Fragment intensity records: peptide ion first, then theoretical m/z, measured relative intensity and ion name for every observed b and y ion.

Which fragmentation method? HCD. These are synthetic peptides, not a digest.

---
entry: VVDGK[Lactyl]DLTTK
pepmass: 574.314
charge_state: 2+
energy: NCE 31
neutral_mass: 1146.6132
mz_values: [147.113, 199.144, 248.160, 289.163, 314.171, 349.208, 371.193, 417.732, 462.292, 475.245, 524.780, 577.319, 686.336, 777.435, 834.457, 949.484, 1048.552]
intensity_values: [10, 34, 6, 2, 7, 19, 2, 9, 9, 3, 8, 16, 1, 5, 32, 100, 14]
ann: ["y1", "b2", "y2", "y5 2+", "b3", "y3", "b4", "y7 2+", "y4", "y8 2+", "y9 2+", "y5", "b6", "y6", "y7", "y8", "y9"]

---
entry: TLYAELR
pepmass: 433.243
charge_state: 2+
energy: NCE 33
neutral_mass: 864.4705
mz_values: [175.119, 215.139, 288.203, 326.177, 378.202, 417.246, 449.239, 488.283, 651.346, 764.430]
intensity_values: [23, 16, 27, 1, 2, 7, 1, 28, 100, 5]
ann: ["y1", "b2", "y2", "y5 2+", "b3", "y3", "b4", "y4", "y5", "y6"]

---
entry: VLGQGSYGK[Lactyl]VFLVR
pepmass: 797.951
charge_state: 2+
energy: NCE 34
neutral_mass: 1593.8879
mz_values: [175.119, 213.160, 270.181, 274.187, 387.271, 534.340, 890.546, 1053.609, 1325.721]
intensity_values: [100, 7, 22, 12, 8, 7, 21, 11, 13]
ann: ["y1", "b2", "b3", "y2", "y3", "y4", "y7", "y8", "y11"]

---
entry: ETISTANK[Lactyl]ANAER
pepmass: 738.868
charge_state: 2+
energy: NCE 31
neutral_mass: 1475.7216
mz_values: [175.119, 231.098, 304.162, 344.182, 375.199, 380.701, 431.214, 437.723, 459.232, 489.242, 523.765, 560.279, 567.281, 603.298, 623.823, 717.341, 760.395, 874.438, 917.457, 945.475, 1046.522, 1133.555, 1246.639, 1302.617]
intensity_values: [100, 34, 13, 9, 24, 2, 8, 1, 2, 24, 1, 48, 6, 2, 2, 1, 24, 47, 1, 50, 46, 89, 8, 1]
ann: ["y1", "b2", "y2", "b3", "y3", "y6 2+", "b4", "y7 2+", "b8 2+", "y4", "y9 2+", "y5", "y10 2+", "b6", "y11 2+", "b7", "y6", "y7", "b8", "y8", "y9", "y10", "y11", "b12"]

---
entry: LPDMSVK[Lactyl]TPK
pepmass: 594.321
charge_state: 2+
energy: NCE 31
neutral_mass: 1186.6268
mz_values: [147.113, 211.144, 244.166, 322.703, 326.171, 345.213, 431.739, 457.212, 472.742, 521.268, 537.779, 544.244, 545.329, 643.312, 644.398, 731.430, 843.428, 862.470, 944.476, 977.497, 1041.529, 1074.550]
intensity_values: [19, 12, 31, 1, 16, 18, 2, 6, 1, 2, 100, 1, 17, 3, 11, 35, 2, 22, 1, 47, 1, 17]
ann: ["y1", "b2", "y2", "y5 2+", "b3", "y3", "y7 2+", "b4", "b8 2+", "b9 2+", "y9 2+", "b5", "y4", "b6", "y5", "y6", "b7", "y7", "b8", "y8", "b9", "y9"]

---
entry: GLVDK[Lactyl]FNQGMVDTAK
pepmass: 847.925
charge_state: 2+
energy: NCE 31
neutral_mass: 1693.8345
mz_values: [147.113, 171.113, 218.150, 270.181, 319.198, 361.181, 385.208, 434.225, 533.293, 585.324, 631.316, 655.824, 664.333, 721.355, 732.393, 819.414, 849.413, 963.456, 974.494, 1031.516, 1110.525, 1162.556, 1261.625, 1310.641, 1425.668, 1524.736]
intensity_values: [35, 100, 33, 15, 35, 2, 20, 75, 34, 12, 1, 7, 9, 60, 7, 3, 70, 67, 2, 5, 71, 1, 1, 16, 36, 5]
ann: ["y1", "b2", "y2", "b3", "y3", "y7 2+", "b4", "y4", "y5", "b5", "b11 2+", "y11 2+", "y6", "y7", "b6", "y14 2+", "y8", "y9", "b8", "b9", "y10", "b10", "b11", "y11", "y12", "y13"]

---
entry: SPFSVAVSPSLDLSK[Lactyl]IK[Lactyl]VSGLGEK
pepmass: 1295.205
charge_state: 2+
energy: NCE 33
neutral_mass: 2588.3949
mz_values: [147.113, 185.092, 276.155, 332.160, 333.177, 419.193, 446.261, 503.282, 518.261, 589.298, 590.314, 688.366, 689.383, 775.398, 872.451, 889.499, 908.009, 951.525, 1000.551, 1002.583, 1202.699, 1289.731, 1300.678, 1402.815, 1517.842, 1630.926, 1700.911, 1717.958, 1815.011, 1902.043]
intensity_values: [11, 35, 3, 78, 25, 63, 11, 33, 35, 91, 100, 30, 50, 12, 3, 96, 4, 2, 3, 43, 22, 33, 2, 28, 19, 4, 6, 8, 68, 53]
ann: ["y1", "b2", "y2", "b3", "y3", "b4", "y4", "y5", "b5", "b6", "y6", "b7", "y7", "b8", "b9", "y8", "y16 2+", "y17 2+", "b18 2+", "y9", "y10", "y11", "b13", "y12", "y13", "y14", "b16", "y15", "y16", "y17"]

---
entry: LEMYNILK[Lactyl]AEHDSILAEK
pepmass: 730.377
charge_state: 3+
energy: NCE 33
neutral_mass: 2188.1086
mz_values: [147.113, 243.134, 276.155, 347.193, 374.174, 456.743, 460.277, 521.264, 556.783, 573.361, 651.281, 656.841, 660.393, 713.383, 769.925, 775.420, 826.946, 908.478, 912.479, 973.998, 1038.520, 1041.521, 1112.558, 1312.674, 1425.758, 1538.842]
intensity_values: [21, 100, 13, 21, 11, 6, 18, 2, 3, 2, 4, 16, 10, 31, 13, 10, 18, 25, 19, 13, 7, 19, 46, 30, 23, 3]
ann: ["y1", "b2", "y2", "y3", "b3", "y8 2+", "y4", "y9 2+", "y10 2+", "y5", "b5", "y11 2+", "y6", "y12 2+", "y13 2+", "y7", "y14 2+", "y15 2+", "y8", "y16 2+", "y17 2+", "y9", "y10", "y11", "y12", "y13"]

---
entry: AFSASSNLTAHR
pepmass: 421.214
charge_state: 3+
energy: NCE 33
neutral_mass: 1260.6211
mz_values: [175.119, 219.113, 312.178, 383.215, 443.230, 484.263, 597.347, 711.390, 798.422, 885.454]
intensity_values: [100, 20, 18, 34, 6, 68, 23, 19, 26, 34]
ann: ["y1", "b2", "y2", "y3", "y8 2+", "y4", "y5", "y6", "y7", "y8"]

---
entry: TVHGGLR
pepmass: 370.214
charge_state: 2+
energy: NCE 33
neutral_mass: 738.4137
mz_values: [175.119, 201.123, 270.156, 283.158, 288.203, 338.182, 402.246, 452.225]
intensity_values: [100, 2, 3, 7, 7, 1, 9, 2]
ann: ["y1", "b2", "y5 2+", "b6 2+", "y2", "b3", "y4", "b5"]

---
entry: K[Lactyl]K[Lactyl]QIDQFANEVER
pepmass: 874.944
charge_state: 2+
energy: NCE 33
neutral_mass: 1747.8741
mz_values: [175.119, 304.162, 401.239, 403.230, 529.298, 532.273, 642.382, 646.315, 717.353, 864.421, 992.480, 1107.506, 1220.591, 1348.649, 1548.765]
intensity_values: [39, 14, 82, 17, 57, 9, 7, 16, 37, 35, 48, 90, 74, 100, 16]
ann: ["y1", "y2", "b2", "y3", "b3", "y4", "b4", "y5", "y6", "y7", "y8", "y9", "y10", "y11", "y12"]